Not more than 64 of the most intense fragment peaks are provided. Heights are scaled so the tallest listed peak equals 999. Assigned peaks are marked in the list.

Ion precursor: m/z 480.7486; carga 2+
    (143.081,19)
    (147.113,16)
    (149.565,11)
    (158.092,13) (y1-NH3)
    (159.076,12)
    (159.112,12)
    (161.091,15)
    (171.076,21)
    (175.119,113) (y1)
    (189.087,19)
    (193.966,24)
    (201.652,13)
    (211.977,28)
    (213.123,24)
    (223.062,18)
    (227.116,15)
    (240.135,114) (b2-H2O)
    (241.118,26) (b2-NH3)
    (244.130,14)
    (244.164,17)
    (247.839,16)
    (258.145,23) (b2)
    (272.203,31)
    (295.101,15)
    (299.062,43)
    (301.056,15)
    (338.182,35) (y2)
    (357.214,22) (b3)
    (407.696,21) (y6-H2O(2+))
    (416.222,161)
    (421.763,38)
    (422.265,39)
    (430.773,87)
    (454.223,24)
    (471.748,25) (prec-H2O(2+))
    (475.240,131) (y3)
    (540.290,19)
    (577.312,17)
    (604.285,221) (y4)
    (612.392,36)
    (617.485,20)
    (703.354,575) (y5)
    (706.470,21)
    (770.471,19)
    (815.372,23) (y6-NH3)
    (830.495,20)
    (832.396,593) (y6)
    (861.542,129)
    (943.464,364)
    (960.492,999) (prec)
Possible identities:
1) KEVEHYR (confidence 0.99)
Molecular formula: C42H65N13O13
Intensity explained: 68%
Backbone bonds with an ion: 6 of 6
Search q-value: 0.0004
Residues the ladder does not order: none

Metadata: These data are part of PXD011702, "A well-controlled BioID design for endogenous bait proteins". Organism(s): Homo sapiens. The sample: strain: HCT116; material: cells; treatment: doxorubicin and biotin; dose: doxorubicin 1 µM; biotin 50 µM; time: 24 h; medium: McCoy's 5A with dialyzed FBS; extract: streptavidin enrichment of biotinylated proteins. Protein digestion was performed with trypsin. MS/MS acquired on Q Exactive. Multiply charged fragments may be listed at their singly charged m/z, since the data were charge-deconvoluted.